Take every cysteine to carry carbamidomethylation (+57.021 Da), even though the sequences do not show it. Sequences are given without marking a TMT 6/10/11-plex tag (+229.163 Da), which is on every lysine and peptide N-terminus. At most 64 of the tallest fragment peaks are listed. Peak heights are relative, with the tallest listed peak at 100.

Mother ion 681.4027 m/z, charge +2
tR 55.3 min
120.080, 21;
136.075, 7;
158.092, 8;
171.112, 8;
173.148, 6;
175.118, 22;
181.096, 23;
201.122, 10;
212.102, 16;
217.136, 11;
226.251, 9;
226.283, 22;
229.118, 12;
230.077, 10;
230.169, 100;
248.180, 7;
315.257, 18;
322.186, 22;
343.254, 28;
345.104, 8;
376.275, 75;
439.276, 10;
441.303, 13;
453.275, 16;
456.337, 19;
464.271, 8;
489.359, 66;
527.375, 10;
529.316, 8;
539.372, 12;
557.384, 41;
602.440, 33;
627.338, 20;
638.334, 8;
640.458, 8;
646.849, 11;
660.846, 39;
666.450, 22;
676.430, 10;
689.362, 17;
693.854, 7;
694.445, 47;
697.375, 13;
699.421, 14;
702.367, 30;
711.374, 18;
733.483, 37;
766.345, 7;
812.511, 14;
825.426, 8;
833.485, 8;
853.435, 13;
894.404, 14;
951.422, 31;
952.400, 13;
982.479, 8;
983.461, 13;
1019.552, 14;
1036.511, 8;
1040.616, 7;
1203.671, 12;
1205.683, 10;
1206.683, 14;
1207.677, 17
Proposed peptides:
1. LGELGLVEFR | 99%
Monoisotopic mass: 1360.7917 Da
Matched intensity: 24%
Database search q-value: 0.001
Protein match: V-type proton ATPase 116 kDa subunit a 3 (TCIRG1, Q13488)
Species: Homo sapiens
Residues whose order the peaks leave open: G2-E3, L4-G5, V7-E8
Annotation: 230.169 [intact tag]; 343.254 [b1]; 175.118 [y1]; 322.186 [y2]; 120.080 [Imm-F]; 315.257 [a1]; 699.421 [b5]; 1019.552 [y9]; 812.511 [b6]; 833.485 [y7]; 158.092 [y1-NH3]; 529.316 [b3]; 1040.616 [b8]

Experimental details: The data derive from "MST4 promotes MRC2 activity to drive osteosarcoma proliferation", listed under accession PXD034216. Sampled organism(s): Homo sapiens. Enzyme used for proteolysis: trypsin. Acquisition: HCD on Orbitrap Fusion.